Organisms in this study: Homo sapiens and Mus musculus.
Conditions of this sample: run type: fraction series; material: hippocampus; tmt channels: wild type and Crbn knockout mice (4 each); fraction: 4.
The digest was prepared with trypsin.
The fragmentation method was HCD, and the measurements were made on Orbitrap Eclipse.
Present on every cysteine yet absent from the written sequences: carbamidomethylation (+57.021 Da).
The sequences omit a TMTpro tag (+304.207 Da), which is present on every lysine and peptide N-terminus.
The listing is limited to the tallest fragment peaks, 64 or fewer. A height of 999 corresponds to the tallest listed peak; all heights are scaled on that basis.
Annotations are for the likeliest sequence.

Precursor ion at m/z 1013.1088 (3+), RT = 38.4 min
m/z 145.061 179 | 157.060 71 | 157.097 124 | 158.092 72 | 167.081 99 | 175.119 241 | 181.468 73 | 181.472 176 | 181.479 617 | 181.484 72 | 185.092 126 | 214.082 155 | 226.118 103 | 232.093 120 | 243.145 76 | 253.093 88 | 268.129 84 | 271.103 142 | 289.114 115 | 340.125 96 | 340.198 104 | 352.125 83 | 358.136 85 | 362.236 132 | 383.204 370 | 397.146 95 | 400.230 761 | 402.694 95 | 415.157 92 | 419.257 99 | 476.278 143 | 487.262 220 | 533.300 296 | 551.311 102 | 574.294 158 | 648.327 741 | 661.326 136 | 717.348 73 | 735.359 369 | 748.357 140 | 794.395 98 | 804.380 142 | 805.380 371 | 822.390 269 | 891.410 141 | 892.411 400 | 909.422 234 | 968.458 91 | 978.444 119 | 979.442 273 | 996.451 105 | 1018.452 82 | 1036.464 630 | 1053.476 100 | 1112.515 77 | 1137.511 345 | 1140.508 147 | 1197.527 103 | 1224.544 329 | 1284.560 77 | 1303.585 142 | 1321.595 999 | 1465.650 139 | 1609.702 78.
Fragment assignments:
145.061 → internal-SG
157.097 → internal-SP-28
158.092 → y1-17
167.081 → internal-SP-18
175.119 → y1
185.092 → internal-SP
214.082 → internal-SSG-18
226.118 → internal-PGA
232.093 → internal-SSG
289.114 → internal-SGSG
362.236 → b1
383.204 → y4-17
400.230 → y4
419.257 → b2
476.278 → b3
487.262 → y5
533.300 → b4
574.294 → y6
648.327 → b5
661.326 → y7
717.348 → b6-18
735.359 → b6
748.357 → y8
794.395 → a7
804.380 → b7-18
805.380 → y9
822.390 → b7
891.410 → b8-18
892.411 → y10
909.422 → b8
968.458 → a9
978.444 → b9-18
979.442 → y11
996.451 → b9
1018.452 → y12-18
1036.464 → y12
1053.476 → b10
1112.515 → a11
1137.511 → y13
1140.508 → b11
1197.527 → b12
1224.544 → y14
1284.560 → b13
1303.585 → y15-18
1321.595 → y15
1465.650 → y17
1609.702 → y19
Top hit: GGGGN[+0.9840]SSSSGSGSGSGSGSPSTGSSGSSSSPGAR
Estimated confidence: 99%
Calculated monoisotopic mass: 3036.3061 Da | Error: -0.5 ppm | Share of listed intensity explained: 83% | Bond coverage: 28 of 33 | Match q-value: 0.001 | Source protein: Aspartyl/asparaginyl beta-hydroxylase (Asph, Q8BSY0) | Position in protein: 9-42 | Taxon: Mus musculus | Order not shown by the fragments: G14-S15, G16-S17, G18-S19, P31-A33